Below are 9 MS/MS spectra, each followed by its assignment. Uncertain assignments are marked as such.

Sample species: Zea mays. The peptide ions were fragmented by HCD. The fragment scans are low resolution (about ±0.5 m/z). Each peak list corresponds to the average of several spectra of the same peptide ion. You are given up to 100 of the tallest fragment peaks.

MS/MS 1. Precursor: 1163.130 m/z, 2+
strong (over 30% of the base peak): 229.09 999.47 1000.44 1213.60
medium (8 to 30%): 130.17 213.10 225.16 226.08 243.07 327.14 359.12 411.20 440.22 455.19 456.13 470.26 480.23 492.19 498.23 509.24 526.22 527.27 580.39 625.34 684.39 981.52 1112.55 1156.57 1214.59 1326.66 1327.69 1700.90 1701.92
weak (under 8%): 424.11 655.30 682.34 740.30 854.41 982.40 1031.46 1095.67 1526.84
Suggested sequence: NNILAVSSSLITLPQMYYGIK 0.99
Calculated mass: 2324.2450 Da | Share of listed intensity explained: 66% | Bonds covered: 8 of 20 | Residues the ladder does not order: S9-L10, T12-Y17, Y18-K21
Annotated peaks:
* 999.47 = y(8) or b(10)
* 229.09 = b(2)
* 1213.60 = y(10)
* 526.22 = b(5)
* 1112.55 = y(9) or b(11)
* 1326.66 = y(11)
* 509.24 = b(5)-17
* 455.19 = b(4)
* 480.23 = y(4)
* 625.34 = b(6)
* 1214.59 = y(10) 13C
* 1700.90 = y(15)
* 1327.69 = y(11) 13C
* 498.23 = a(5)
* 527.27 = b(5) 13C
* 981.52 = b(10)-18
* 684.39 = a(7)
* 243.07 = y(2)-17
* 1701.92 = y(15) 13C
* 1526.84 = y(13)

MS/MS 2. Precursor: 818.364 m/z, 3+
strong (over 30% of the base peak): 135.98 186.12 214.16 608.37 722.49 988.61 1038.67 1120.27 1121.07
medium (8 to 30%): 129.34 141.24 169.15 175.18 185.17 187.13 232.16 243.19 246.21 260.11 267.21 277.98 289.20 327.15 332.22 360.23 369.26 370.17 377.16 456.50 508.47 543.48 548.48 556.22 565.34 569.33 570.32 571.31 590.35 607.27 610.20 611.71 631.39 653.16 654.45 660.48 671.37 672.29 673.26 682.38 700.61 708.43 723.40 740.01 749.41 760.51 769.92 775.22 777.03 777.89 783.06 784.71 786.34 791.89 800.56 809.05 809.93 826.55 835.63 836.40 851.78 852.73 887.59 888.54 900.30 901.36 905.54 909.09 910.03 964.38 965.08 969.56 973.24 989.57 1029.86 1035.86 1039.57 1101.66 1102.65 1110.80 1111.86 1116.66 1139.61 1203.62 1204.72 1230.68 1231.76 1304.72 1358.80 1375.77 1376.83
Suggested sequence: NVYMQ[+0.9840]FSSHQELTTDQSSHGR 0.95
Calculated mass: 2452.0714 Da | Share of listed intensity explained: 36% | Bonds covered: 18 of 20 | Residues the ladder does not order: N1-V2, S8-H9
Annotated peaks:
* 186.12 = a(2)
* 1120.27 = y(19)(2+)
* 214.16 = b(2)
* 988.61 = y(9)
* 135.98 = imm(Y)
* 1038.67 = y(18)(2+)
* 909.09 = y(16)(2+)
* 671.37 = y(6)
* 887.59 = y(8)
* 835.63 = y(15)(2+)
* 1101.66 = y(10)
* 1111.86 = b(19)(2+) or y(19)-18(2+)
* 377.16 = b(3)
* 791.89 = y(14)(2+)
* 1358.80 = y(12)
* 654.45 = y(6)-17
* 786.34 = y(7)
* 1230.68 = y(11)
* 175.18 = y(1)
* 989.57 = y(9) 13C
* 369.26 = y(3)
* 543.48 = y(5)
* 232.16 = y(2)
* 888.54 = y(8) 13C
* 456.50 = y(4)
* 1231.76 = y(11) 13C
* 360.23 = b(3)-17
* 508.47 = b(4)
* 548.48 = b(9)(2+)

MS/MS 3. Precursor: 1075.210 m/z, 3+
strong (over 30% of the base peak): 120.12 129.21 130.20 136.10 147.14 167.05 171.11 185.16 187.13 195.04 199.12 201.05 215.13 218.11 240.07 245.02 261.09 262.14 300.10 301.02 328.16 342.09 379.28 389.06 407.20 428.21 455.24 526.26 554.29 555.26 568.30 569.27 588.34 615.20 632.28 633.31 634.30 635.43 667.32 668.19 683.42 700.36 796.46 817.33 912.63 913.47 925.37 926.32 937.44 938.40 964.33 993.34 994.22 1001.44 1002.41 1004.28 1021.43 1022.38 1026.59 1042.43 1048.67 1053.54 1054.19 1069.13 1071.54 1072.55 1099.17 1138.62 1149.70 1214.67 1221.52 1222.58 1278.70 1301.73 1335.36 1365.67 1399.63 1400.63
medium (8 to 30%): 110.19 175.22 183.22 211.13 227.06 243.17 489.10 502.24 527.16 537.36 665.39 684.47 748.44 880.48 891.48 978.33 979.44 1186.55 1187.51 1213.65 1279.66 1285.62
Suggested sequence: LVGHFLEETC[+57.0215]VN[+0.9840]PTFIINHPEIM[+15.9949]SPLAK 0.95 / LVGHFLEETC[+57.0215]VNPTFIIN[+0.9840]HPEIM[+15.9949]SPLAK 0.05
Calculated mass: 3222.6093 Da | Share of listed intensity explained: 24% | Bonds covered: 14 of 27 | Residues the ladder does not order: L1-H4, T9-C10, P13-I16, I17-N18, P20-S24, P25-L26
Annotated peaks for the leading candidate:
* 1001.44 = y(9)
* 554.29 = b(5)
* 407.20 = b(4)
* 667.32 = b(6)
* 1069.13 = parent-18(3+)
* 1214.67 = y(21)(2+)
* 912.63 = y(16)(2+)
* 428.21 = y(4)
* 1002.41 = y(9) 13C
* 120.12 = imm(F)
* 925.37 = b(8)
* 796.46 = b(7)
* 218.11 = y(2)
* 1138.62 = y(10)
* 668.19 = b(6) 13C
* 147.14 = y(1)
* 1365.67 = y(12)
* 185.16 = a(2)
* 1285.62 = b(11)
* 1186.55 = b(10)

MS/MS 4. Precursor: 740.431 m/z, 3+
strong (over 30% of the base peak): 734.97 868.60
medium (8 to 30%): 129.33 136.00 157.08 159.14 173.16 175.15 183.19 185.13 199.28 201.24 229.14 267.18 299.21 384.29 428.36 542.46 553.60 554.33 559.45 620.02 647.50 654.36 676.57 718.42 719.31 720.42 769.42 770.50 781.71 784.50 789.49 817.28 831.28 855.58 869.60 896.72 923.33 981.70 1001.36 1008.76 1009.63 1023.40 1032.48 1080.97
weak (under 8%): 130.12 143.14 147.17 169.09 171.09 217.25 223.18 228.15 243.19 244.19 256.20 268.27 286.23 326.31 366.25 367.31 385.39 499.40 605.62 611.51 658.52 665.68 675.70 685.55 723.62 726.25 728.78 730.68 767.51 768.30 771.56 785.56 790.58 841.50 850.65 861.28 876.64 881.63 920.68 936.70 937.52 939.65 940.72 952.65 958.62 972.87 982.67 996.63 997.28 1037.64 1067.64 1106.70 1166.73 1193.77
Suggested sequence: RAAEAWVALNRLPLVPSVTR 0.99
Calculated mass: 2218.2699 Da | Share of listed intensity explained: 35% | Bonds covered: 14 of 19 | Residues the ladder does not order: L9-R11, P13-L14, P16-S17, V18-T19
Annotated peaks:
* 868.60 = y(8)
* 1032.48 = y(19)(2+)
* 831.28 = b(15)(2+)
* 620.02 = b(11)(2+)
* 175.15 = y(1)
* 781.71 = b(14)(2+)
* 896.72 = y(16)(2+)
* 869.60 = y(8) 13C
* 923.33 = b(17)(2+)
* 1023.40 = b(19)(2+) or y(19)-18(2+)
* 559.45 = y(5)
* 855.58 = b(8)
* 981.70 = y(9)
* 159.14 = imm(W)
* 718.42 = y(13)(2+)
* 676.57 = b(12)(2+)
* 784.50 = b(7)
* 299.21 = b(3)
* 428.36 = b(4) or b(8)(2+)
* 996.63 = y(18)(2+)
* 228.15 = b(2)
* 499.40 = b(5)
* 767.51 = b(7)-17
* 861.28 = y(15)(2+)
* 685.55 = b(6)
* 982.67 = y(9) 13C
* 850.65 = y(8)-18
* 658.52 = y(6)
* 785.56 = b(7) 13C

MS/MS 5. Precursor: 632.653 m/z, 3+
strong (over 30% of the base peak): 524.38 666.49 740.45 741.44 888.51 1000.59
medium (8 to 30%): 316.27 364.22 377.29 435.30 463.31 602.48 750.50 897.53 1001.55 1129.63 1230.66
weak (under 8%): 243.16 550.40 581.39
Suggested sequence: M[+15.9949]PKPPVTELFTDVYDK 0.90
Calculated mass: 1894.9387 Da | Share of listed intensity explained: 63% | Bonds covered: 5 of 15 | Residues the ladder does not order: M1-V6, L9-F10, T11-D12, V13-K16
Annotated peaks:
* 740.45 = y(6)
* 524.38 = y(4)
* 1000.59 = y(8)
* 666.49 = b(6)
* 741.44 = y(6) 13C
* 1001.55 = y(8) 13C
* 1129.63 = y(9)
* 1230.66 = y(10)
* 750.50 = b(7)-17
* 550.40 = b(5)-17

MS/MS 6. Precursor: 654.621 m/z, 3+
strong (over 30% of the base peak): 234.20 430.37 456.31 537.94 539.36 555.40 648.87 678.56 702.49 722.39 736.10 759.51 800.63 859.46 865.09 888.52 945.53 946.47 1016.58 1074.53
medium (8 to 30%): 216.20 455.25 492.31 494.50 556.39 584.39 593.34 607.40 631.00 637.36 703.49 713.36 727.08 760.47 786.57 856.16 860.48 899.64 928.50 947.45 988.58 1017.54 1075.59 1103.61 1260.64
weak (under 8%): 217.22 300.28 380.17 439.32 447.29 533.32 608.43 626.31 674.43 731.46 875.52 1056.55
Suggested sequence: PRSDVFGEGASHDDEESK 0.98
Calculated mass: 1960.8399 Da | Share of listed intensity explained: 87% | Bonds covered: 13 of 17 | Residues the ladder does not order: P1-D4, S17-K18
Annotated peaks:
* 865.09 = b(16)(2+)
* 234.20 = y(2)
* 736.10 = b(14)(2+)
* 456.31 = b(4)
* 648.87 = parent-18(3+)
* 759.51 = b(7)
* 946.47 = y(8)
* 430.37 = y(7)(2+)
* 555.40 = b(5)
* 945.53 = b(9)
* 537.94 = y(10)(2+)
* 800.63 = b(15)(2+)
* 722.39 = y(6)
* 702.49 = b(6)
* 888.52 = b(8)
* 859.46 = y(7)
* 1016.58 = b(10)
* 678.56 = b(13)(2+)
* 1074.53 = y(10)
* 860.48 = y(7) 13C
* 1103.61 = b(11)
* 607.40 = y(5)
* 947.45 = y(8) 13C
* 216.20 = y(2)-18
* 1075.59 = y(10) 13C
* 899.64 = b(17)-18(2+)
* 492.31 = y(4)
* 856.16 = b(16)-18(2+)
* 727.08 = b(14)-18(2+)
* 760.47 = b(7) 13C
* 631.00 = y(12)(2+)
* 556.39 = b(5) 13C
* 703.49 = b(6) 13C
* 928.50 = y(8)-18 or b(9)-17
* 1260.64 = y(12)
* 593.34 = y(11)-18(2+)
* 731.46 = a(7)
* 674.43 = a(6)
* 439.32 = b(4)-17
* 608.43 = y(5) 13C
* 1056.55 = y(10)-18
* 380.17 = b(7)(2+)

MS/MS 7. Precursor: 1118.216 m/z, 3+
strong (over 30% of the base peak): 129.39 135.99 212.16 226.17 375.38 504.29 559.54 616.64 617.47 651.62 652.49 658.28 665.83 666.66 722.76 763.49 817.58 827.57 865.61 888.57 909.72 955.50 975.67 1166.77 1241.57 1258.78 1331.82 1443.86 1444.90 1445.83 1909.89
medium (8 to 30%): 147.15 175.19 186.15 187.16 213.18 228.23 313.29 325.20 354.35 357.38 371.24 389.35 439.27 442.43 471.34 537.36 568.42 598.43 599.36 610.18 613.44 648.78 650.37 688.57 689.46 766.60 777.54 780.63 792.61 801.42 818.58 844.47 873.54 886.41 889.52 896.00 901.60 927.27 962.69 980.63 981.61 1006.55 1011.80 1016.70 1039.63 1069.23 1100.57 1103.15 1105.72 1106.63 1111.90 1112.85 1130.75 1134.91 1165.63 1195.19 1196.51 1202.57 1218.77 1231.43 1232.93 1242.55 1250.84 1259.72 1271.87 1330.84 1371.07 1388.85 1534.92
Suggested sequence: PQGGEVLLGEHNVLPNYFEQ[+0.9840]NQAEALDLEK 0.45 / PQGGEVLLGEHNVLPN[+0.9840]YFEQNQAEALDLEK 0.30 / PQGGEVLLGEHNVLPNYFEQN[+0.9840]QAEALDLEK 0.15
Annotated peaks for the leading candidate:
* 616.64 = b(12)(2+)
* 1443.86 = b(14)
* 1444.90 = b(14) 13C
* 617.47 = y(5)
* 665.83 = b(13)(2+)
* 226.17 = b(2)
* 559.54 = b(11)(2+)
* 888.57 = y(8)
* 722.76 = b(14)(2+)
* 817.58 = y(7)
* 504.29 = y(4)
* 955.50 = y(16)(2+)
* 909.72 = b(17)(2+)
* 1909.89 = y(16)
* 135.99 = imm(Y)
* 568.42 = b(6)
* 1388.85 = y(12)
* 1330.84 = b(13)
* 688.57 = y(6)
* 1259.72 = y(11)
* 777.54 = b(8)-17
* 980.63 = b(10)
* 1100.57 = b(11)-17
* 389.35 = y(3)
* 1130.75 = y(10)
* 147.15 = y(1)
* 1103.15 = b(20)-18(2+)
* 1016.70 = y(9)
* 371.24 = y(3)-18

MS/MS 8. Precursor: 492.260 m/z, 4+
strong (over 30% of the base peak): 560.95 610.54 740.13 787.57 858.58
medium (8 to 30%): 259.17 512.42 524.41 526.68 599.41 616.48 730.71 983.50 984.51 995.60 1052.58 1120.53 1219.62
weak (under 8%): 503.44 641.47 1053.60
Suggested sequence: LVFQPAEEGHAGAYHVLK 0.90
Calculated mass: 1965.0108 Da | Share of listed intensity explained: 49% | Bonds covered: 5 of 17 | Residues the ladder does not order: L1-Q4, P5-E8, G12-K18
Annotated peaks:
* 740.13 = y(14)(2+)
* 858.58 = y(8)
* 787.57 = y(7)
* 1052.58 = y(10)
* 526.68 = y(10)(2+)
* 995.60 = y(9)
* 1219.62 = b(12)-17
* 641.47 = y(5)-18
* 1053.60 = y(10) 13C

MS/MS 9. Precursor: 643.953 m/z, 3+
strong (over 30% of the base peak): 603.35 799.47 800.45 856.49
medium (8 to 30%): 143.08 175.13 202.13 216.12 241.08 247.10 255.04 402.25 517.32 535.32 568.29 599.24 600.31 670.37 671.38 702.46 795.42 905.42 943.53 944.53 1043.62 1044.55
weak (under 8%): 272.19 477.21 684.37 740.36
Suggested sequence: NTSFGGAAS[+79.9663]NSGPVSNAVGR 0.55 / NTS[+79.9663]FGGAASNSGPVSNAVGR 0.35 / NTSFGGAASNS[+79.9663]GPVSNAVGR 0.05
Annotated peaks for the leading candidate:
* 603.35 = y(6)
* 799.47 = y(8)
* 856.49 = y(9)
* 702.46 = y(7)
* 517.32 = b(12)-98(2+)
* 402.25 = y(4)
* 943.53 = y(10)
* 599.24 = y(13)-98(2+)
* 216.12 = b(2)
* 175.13 = y(1)
* 944.53 = y(10) 13C